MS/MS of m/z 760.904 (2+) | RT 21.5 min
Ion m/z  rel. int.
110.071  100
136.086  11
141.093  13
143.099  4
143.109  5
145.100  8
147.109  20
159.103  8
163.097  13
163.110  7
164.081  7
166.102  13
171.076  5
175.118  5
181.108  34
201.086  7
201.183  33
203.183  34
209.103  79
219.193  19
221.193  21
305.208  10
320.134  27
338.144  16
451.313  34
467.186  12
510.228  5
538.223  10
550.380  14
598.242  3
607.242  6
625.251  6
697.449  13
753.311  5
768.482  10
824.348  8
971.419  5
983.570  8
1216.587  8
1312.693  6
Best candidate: HAEEASQAFVK(itraq8)
How sure: 99%
Could also be: none found
Formula: C60[13C]7H105N18[15N]O21
Calculated mass: 1519.7938 Da
Matched intensity: 63%
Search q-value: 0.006
Fragment matches:
- immonium H, 110.07
- a2, 181.11
- internal AE, 201.09
- b2, 209.10
- cleaved tag, 305.21
- b3-H2O, 320.13
- b3, 338.14
- y1, 451.31
- b4, 467.19
- a5, 510.23
- b5, 538.22
- y2, 550.38
- b6-H2O, 607.24
- b6, 625.25
- y3, 697.45
- b7, 753.31
- y4, 768.48
- b8, 824.35
- b9, 971.42
- y6, 983.57
- y9, 1312.69

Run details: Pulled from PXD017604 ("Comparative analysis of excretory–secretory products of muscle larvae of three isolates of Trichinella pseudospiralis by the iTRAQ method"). Sample source (organism): Trichinella pseudospiralis. ES proteins digested enzymatically, labelled with iTRAQ (113/117 USA, 114/118 AUS, 115/119 RUS), pooled and fractionated; LC-MS/MS on Q Exactive. Enzymatic digestion was performed using trypsin. Instrument | Q Exactive.